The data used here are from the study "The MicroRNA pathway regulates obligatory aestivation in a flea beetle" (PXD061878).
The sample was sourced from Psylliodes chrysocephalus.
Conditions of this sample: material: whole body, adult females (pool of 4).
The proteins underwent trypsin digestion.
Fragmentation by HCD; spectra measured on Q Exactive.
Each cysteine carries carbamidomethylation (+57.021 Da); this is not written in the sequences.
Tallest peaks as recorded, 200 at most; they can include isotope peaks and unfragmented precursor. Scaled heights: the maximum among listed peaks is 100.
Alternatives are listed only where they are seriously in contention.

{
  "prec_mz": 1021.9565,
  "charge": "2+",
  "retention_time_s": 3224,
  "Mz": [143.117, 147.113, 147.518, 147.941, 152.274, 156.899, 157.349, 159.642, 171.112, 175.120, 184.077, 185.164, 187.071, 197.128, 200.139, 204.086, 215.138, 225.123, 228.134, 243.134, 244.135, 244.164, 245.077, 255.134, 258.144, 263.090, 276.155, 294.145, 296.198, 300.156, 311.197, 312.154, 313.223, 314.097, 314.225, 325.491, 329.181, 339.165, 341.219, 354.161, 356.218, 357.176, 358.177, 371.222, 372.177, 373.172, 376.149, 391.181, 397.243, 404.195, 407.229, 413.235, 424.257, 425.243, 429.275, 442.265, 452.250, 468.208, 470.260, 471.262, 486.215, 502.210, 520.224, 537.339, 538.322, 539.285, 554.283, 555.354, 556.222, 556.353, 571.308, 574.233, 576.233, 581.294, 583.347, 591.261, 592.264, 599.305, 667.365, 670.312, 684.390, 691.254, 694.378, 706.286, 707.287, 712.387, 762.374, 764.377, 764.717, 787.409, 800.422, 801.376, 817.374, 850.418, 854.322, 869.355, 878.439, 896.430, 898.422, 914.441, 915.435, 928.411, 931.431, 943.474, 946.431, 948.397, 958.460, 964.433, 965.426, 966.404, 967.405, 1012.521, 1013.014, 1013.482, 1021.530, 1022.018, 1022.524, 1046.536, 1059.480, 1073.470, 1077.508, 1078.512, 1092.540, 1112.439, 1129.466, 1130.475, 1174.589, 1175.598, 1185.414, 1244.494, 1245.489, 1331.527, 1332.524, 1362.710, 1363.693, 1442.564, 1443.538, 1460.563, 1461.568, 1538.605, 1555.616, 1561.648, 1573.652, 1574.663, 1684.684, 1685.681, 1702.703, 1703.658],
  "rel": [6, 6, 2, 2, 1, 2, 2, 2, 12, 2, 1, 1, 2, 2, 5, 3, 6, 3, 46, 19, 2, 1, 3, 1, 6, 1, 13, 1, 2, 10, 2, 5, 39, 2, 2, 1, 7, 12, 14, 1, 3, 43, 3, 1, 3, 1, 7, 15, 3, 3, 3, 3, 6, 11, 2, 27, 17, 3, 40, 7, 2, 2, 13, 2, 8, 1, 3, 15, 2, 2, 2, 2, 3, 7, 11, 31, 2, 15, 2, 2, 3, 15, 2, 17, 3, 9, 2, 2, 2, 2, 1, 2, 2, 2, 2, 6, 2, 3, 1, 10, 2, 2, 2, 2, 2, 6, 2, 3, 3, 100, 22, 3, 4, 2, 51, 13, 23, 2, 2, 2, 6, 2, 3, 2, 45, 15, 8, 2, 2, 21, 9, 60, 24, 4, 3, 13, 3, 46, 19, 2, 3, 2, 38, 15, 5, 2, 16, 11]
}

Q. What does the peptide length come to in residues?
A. The peptide has 18 residues.

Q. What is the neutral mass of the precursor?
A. (m/z − 1.00728) × 2 = 2041.898 Da.

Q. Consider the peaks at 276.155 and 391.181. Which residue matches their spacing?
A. A residue mass of 115.027, that of aspartate (D), matches the observed gap of 115.026.

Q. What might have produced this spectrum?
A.
  IGGLELESDYPYDAEDEK 0.99

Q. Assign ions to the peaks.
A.
- y8, 966.404
- y11, 1331.527
- y12, 1460.563
- b3, 228.134
- y9, 1129.466
- internal GGLE, 357.176
- b5, 470.260
- a4, 313.223
- y13, 1573.652
- y5, 591.261
- a5, 442.265
- y11 13C, 1332.524
- y8 13C, 967.405
- y10, 1244.494
- internal LE, 243.134
- y12 13C, 1461.568
- y6, 706.286
- b5-H2O, 452.250
- y14, 1702.703
- y9 13C, 1130.475
- internal PYDAED, 691.254
- y13 13C, 1574.663
- y3, 391.181
- b4, 341.219
- y4, 520.224
- y2, 276.155
- y12-H2O, 1442.564
- b2, 171.112
- b6, 583.347
- b9, 914.441
- internal GLE, 300.156
- y10 13C, 1245.489
- b7, 712.387
- internal DYP, 376.149
- b5 13C, 471.262
- a2, 143.117
- y7, 869.355
- b10, 1077.508
- y2-H2O, 258.144
- y1, 147.113
- y8-H2O, 948.397
- internal LE-CO, 215.138
- a3, 200.139
- y14-H2O, 1684.684
- a7, 684.390
- y12-NH3, 1443.538
- internal LEL, 356.218
- y6 13C, 707.287
- internal ELE, 372.177
- b9-H2O, 896.430
- internal GGLE 13C, 358.177
- internal PYDAE, 576.233
- internal ED, 245.077
- internal LE-H2O, 225.123
- a4 13C, 314.225
- y5 13C, 592.264
- b10 13C, 1078.512
- b7-H2O, 694.378
- y14-H2O 13C, 1685.681
- y4-H2O, 502.210
- internal LE 13C, 244.135
- y9-NH3, 1112.439
- internal DA, 187.071
- y5-NH3, 574.233
- y3-H2O, 373.172